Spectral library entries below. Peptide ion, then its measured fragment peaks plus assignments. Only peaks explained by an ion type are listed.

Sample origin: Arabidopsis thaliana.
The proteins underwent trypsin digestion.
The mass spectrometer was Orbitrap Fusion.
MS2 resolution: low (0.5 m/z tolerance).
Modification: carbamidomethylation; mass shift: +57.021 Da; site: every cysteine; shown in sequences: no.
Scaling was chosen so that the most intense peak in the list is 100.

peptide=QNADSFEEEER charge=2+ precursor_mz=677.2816
225.23, 12 = b2-H2O+
226.18, 30 = b2-NH3+
297.10, 20 = b3-NH3+
304.24, 19 = y2+
433.28, 23 = y3+
562.30, 48 = y4+
668.61, 88 = p-H2O++
691.28, 49 = y5+
692.32, 14 = y5+ M+1
838.47, 45 = y6+
839.39, 19 = y6+ M+1
925.40, 100 = y7+
926.47, 44 = y7+ M+1
1032.34, 12 = b9-H2O+
1040.45, 54 = y8+
1041.37, 24 = y8+ M+1
1111.41, 73 = y9+
1112.52, 46 = y9+ M+1
1225.48, 19 = y10+
1226.56, 17 = y10+ M+1
Probability: 99%

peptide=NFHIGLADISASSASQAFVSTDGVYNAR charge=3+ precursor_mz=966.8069
399.33, 17 = b3+
512.26, 15 = b4+
523.30, 24 = y4+
679.39, 41 = y6+
680.38, 19 = y6+ M+1
682.36, 12 = b6+
753.48, 11 = b7+
777.41, 11 = y7-NH3+
791.63, 9 = b16-H2O++
794.40, 16 = y7+
795.47, 9 = y7+ M+1
836.20, 30 = b17++
868.49, 14 = b8+
895.52, 22 = y8+
896.43, 14 = y8+ M+1
981.46, 19 = b9+
982.47, 100 = y9+
983.47, 70 = y9+ M+1
1051.60, 9 = b10-NH3+
1081.55, 40 = y10+
1082.57, 32 = y10+ M+1
1122.62, 11 = b11-NH3+
1228.58, 37 = y11+
1229.54, 36 = y11+ M+1
1299.69, 24 = y12+
1300.67, 15 = y12+ M+1
Probability: 99%

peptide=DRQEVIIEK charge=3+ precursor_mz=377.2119
147.11, 26 = y1+
195.12, 6 = y3++
255.05, 21 = b2-NH3+
258.10, 42 = y2-H2O+
272.08, 22 = b2+
276.13, 31 = y2+
301.16, 6 = y5++
372.26, 8 = a3+ or y3-NH3+
383.16, 9 = b3-NH3+
389.25, 27 = y3+
400.19, 30 = b3+
529.28, 100 = b4+
530.31, 13 = b4+ M+1
611.31, 7 = b5-NH3+
628.26, 18 = b5+
Probability: 99%

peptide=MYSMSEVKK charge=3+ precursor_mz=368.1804
129.07, 54 = y1-H2O+
136.05, 100 = Imm-Y
147.10, 14 = y1+
257.11, 8 = b4++
267.07, 33 = a2+
275.13, 41 = y2+
295.27, 7 = b2+
374.30, 19 = y3+
590.36, 47 = y5+
591.47, 8 = y5+ M+1
721.47, 12 = y6+
808.45, 23 = y7+
Probability: 99%